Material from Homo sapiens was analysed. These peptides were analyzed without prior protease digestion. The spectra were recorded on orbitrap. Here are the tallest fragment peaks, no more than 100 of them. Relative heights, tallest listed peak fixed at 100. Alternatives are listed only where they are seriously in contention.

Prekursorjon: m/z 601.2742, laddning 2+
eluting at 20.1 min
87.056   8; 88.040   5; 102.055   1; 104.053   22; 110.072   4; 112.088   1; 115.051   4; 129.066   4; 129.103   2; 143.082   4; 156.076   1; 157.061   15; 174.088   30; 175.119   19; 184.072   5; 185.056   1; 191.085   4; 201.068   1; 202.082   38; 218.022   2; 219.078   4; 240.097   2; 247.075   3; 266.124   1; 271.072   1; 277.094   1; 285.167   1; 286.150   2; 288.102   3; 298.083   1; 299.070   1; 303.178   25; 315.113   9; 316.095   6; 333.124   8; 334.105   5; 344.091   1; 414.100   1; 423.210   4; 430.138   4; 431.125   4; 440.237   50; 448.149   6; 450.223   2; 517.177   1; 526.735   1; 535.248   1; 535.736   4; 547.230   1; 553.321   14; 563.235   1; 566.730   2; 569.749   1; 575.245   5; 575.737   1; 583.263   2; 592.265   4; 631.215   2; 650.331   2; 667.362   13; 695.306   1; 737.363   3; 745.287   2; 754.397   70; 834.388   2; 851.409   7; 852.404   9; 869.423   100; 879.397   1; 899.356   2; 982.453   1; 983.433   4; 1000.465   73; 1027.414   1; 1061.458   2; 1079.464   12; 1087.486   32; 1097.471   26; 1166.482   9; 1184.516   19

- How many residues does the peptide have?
  10 amino acid residues.

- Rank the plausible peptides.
  NSMDSNIHQR (0.99)

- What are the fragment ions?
  y1 at 175.119; y2 at 303.178; y3 at 440.237; y4 at 553.321; y5 at 667.362; y6 at 754.397; y7 at 869.423; y8 at 1000.465; y9 at 1087.486; b2 at 202.082; b3 at 333.124; b4 at 448.149; y2-H2O at 285.167; y2-NH3 at 286.150; y3-NH3 at 423.210; y5-NH3 at 650.331; y6-NH3 at 737.363; y7-H2O at 851.409; y7-NH3 at 852.404; y8-H2O at 982.453; y8-NH3 at 983.433; y9-H2O++ at 535.248; y9-NH3++ at 535.736; b2-H2O at 184.072; b2-NH3 at 185.056; b3-H2O at 315.113; b3-NH3 at 316.095; b4-H2O at 430.138; b4-NH3 at 431.125; b5-H2O at 517.177; b6-H2O at 631.215; b7-NH3 at 745.287; a1 at 87.056; a2 at 174.088; p-H2O++ at 592.265; internal-SM-CO at 191.085; internal-SM-H2O at 201.068; internal-SM at 219.078; internal-MD at 247.075; internal-HQ at 266.124; internal-SMD at 334.105; imm(D) at 88.040; imm(M) at 104.053; imm(H) at 110.072; imm(R-NH3) at 112.088

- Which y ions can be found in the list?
  y1, y2, y3, y4, y5, y6, y7, y8 and y9.

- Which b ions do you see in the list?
  b2, b3 and b4.

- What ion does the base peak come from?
  m/z 869.423 represents y7, namely the last 7 residues (DSNIHQR), charge 1+.

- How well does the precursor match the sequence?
  Error in ppm: +2.7 (calculated m/z 601.2726).